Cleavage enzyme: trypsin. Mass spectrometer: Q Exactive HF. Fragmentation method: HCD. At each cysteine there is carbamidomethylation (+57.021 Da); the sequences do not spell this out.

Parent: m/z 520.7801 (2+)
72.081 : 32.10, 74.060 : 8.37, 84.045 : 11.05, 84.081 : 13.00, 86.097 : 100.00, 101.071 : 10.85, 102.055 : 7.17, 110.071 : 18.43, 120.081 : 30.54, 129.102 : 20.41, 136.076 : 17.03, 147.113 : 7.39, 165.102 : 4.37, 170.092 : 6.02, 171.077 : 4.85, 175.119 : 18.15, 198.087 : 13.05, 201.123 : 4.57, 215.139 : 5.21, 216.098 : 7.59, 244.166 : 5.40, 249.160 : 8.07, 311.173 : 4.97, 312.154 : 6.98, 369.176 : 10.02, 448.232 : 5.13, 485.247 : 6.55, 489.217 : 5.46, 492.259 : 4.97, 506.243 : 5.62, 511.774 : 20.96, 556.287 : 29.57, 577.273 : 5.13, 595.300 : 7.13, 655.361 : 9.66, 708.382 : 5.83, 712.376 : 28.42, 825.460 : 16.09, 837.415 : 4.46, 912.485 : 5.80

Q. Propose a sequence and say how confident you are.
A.
1. QSLGVAFYR: confident, 99%

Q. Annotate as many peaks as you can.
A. 72.081 [imm V], 84.045 [imm Q-NH3], 86.097 [imm L/I], 101.071 [a1], 120.081 [imm F], 136.076 [imm Y], 175.119 [y1], 198.087 [b2-H2O], 201.123 [int. SL], 216.098 [b2], 311.173 [b3-H2O], 312.154 [b3-NH3], 369.176 [b4-NH3], 448.232 [y8-NH3 2+], 485.247 [y3], 511.774 [precursor-H2O 2+], 556.287 [y4], 655.361 [y5], 712.376 [y6], 825.460 [y7], 912.485 [y8]

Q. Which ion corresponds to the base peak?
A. m/z: 86.097 | Ion: imm L/I | Description: the immonium ion of leucine or isoleucine

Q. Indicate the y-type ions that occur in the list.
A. y1, y3, y4, y5, y6, y7 and y8.